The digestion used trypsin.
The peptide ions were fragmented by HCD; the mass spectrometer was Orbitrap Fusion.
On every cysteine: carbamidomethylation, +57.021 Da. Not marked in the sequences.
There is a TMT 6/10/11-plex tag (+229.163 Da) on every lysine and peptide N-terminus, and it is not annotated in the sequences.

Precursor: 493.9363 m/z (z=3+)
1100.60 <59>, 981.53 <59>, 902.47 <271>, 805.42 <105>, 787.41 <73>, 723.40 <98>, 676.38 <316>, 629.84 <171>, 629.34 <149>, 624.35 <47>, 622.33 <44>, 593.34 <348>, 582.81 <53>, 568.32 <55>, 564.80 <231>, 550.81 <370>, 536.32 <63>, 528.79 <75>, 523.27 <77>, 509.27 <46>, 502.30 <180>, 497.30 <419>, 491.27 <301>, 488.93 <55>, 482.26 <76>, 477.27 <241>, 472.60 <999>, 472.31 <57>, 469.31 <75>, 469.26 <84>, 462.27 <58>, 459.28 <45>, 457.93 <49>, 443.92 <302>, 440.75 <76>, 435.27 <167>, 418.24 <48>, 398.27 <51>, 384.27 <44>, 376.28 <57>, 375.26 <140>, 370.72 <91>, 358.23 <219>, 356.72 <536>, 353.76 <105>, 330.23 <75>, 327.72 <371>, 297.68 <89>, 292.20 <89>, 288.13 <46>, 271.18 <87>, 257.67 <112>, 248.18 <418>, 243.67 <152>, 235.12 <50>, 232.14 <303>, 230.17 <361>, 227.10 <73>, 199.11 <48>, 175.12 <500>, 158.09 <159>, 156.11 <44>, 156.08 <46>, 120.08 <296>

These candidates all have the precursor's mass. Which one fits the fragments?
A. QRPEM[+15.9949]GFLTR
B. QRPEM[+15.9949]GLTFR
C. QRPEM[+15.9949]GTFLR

C
A count of matched b and y ions gives 6 for A, 6 for B and 8 for C.

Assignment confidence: near certain
Fragment assignments: 120.08 = immonium F; 158.09 = y1-NH3; 175.12 = y1; 230.17 = whole tag; 257.67 = b2^2; 271.18 = y2-NH3; 297.68 = b3-NH3^2; 330.23 = a1; 358.23 = b1; 370.72 = b4^2; 418.24 = y3-NH3; 435.27 = y3; 472.60 = p-CH4SO^3; 497.30 = b2-NH3; 523.27 = b7^2; 536.32 = y4; 593.34 = y5; 676.38 = y6-CH4SO; 723.40 = b4-NH3; 805.42 = y7-CH4SO; 902.47 = y8-CH4SO; 981.53 = b7-CH4SO